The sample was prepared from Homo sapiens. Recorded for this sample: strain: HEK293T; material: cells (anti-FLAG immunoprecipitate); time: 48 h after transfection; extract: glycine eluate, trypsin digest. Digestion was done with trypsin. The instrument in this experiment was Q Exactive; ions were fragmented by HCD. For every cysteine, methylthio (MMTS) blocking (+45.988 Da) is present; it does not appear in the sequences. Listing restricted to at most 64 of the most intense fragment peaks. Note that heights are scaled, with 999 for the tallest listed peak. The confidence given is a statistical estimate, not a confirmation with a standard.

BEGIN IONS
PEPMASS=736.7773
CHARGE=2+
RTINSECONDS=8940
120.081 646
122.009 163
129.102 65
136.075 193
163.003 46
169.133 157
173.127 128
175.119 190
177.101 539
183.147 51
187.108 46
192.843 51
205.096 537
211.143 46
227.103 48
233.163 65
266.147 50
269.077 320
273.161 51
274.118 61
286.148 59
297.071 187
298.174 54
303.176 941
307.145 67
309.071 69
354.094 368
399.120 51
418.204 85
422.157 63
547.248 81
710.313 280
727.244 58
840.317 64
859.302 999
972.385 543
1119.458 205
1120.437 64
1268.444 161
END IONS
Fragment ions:
ion	m/z
y1 +R	175.119
y2 +Q	303.176
y3 +D	418.204
y4 +E	547.248
y5 +Y	710.313
y6 +C	859.302
y7 +L	972.385
y8 +F	1119.458
y9 +C	1268.444
b2 +GF	205.096
b3 +C	354.094
y2-NH3	286.148
a2	177.101
int FC-CO	269.077
int FC	297.071
immonium F	120.081
immonium Y	136.075
Likeliest peptide: GFCFLCYEDQR (99%)
Modified residues: only the fixed ones
Elemental formula: C63H89N15O18S4
Monoisotopic mass: 1471.5393 Da
Precursor error: +0.5 ppm
Backbone bonds with an ion: 9 of 10
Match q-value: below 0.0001